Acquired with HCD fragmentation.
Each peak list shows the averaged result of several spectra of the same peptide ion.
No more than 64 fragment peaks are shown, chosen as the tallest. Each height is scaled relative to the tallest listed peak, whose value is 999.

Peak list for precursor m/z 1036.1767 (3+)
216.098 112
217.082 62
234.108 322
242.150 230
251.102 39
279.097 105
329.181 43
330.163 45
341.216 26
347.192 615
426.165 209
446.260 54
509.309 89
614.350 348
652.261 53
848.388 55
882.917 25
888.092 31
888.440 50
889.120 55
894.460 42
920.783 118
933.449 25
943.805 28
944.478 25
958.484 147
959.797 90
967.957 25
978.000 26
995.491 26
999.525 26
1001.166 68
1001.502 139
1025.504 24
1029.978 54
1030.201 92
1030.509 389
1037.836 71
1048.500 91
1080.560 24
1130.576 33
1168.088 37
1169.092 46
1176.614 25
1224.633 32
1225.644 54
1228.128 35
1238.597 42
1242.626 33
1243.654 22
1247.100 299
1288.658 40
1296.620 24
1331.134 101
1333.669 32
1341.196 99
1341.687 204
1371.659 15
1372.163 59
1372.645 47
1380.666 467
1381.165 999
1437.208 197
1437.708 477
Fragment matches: y2 = 234.11, y3 = 347.19, y4 = 446.26, y6 = 614.35, y9 = 999.53, y24++ = 1228.13, y26+++ = 894.46, b2 = 279.10, b3 = 426.17, b5 = 652.26, b7 = 848.39, b9 = 1048.50, b25++ = 1331.13, b26++ = 1380.67, b27++ = 1437.21, y2-H2O = 216.10, y2-NH3 = 217.08, y3-H2O = 329.18, y3-NH3 = 330.16, y12-H2O = 1224.63, b26-H2O++ = 1371.66, b26-NH3++ = 1372.16, a2 = 251.10, parent-NH3+++ = 1030.51, int. LQ = 242.15, int. VLQ = 341.22, int. PAVLQ = 509.31, b26-NH3++ M+1 = 1372.65, b26++ M+1 = 1381.17, b27++ M+1 = 1437.71
Likeliest peptide: DYFPEPVTVSWNSGALTSGVHTFPAVLQS
ID confidence: fairly confident, 90%
Runners-up: none
Mods: none | Chemical formula: C143H208N34O44 | Cleavages seen: 10 of 28